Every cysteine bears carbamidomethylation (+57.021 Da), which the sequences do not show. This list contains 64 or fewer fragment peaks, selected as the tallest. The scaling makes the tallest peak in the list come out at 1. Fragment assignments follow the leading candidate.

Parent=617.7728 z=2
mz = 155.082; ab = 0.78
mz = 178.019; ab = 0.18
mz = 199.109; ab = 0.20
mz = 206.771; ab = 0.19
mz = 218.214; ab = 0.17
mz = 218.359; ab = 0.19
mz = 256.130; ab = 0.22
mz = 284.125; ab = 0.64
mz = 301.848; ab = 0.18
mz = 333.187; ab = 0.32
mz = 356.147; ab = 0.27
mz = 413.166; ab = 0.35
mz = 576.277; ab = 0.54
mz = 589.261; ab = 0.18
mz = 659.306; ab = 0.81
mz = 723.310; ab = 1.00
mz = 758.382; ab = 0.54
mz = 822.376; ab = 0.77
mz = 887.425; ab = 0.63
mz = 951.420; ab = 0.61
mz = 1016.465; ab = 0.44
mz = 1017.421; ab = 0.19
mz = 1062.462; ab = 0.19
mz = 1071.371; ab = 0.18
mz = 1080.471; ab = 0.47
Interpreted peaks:
  155.08 b2
  256.13 a3
  284.13 b3
  333.19 y3
  356.15 PEE internal
  413.17 b4
  576.28 y5
  589.26 y10^2
  723.31 y6
  758.38 y7-CH4SO
  822.38 y7
  887.43 y8-CH4SO
  951.42 y8
  1016.47 y9-CH4SO
  1062.46 y9-H2O
  1080.47 y9
Candidates, best first:
1) GPEEVM[Oxidation]NEASR 0.99
Calculated mass: 1233.5296 Da; Mass error: +1.2 ppm; Bonds covered: 7 of 10; Protein: Uncharacterized protein (RvY_11101-1, A0A1D1VNW9); Species: Ramazzottius varieornatus; Measured neutral mass: 1233.531 Da

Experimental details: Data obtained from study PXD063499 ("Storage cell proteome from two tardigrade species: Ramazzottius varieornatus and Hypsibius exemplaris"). Organisms in this study: Ramazzottius varieornatus and Hypsibius exemplaris. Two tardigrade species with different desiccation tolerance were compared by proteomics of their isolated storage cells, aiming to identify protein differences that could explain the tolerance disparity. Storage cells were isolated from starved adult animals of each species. Experimental condition: material: storage cells; treatment: starved 48 h. The digest was prepared with trypsin. These are HCD spectra acquired on Orbitrap Exploris 480.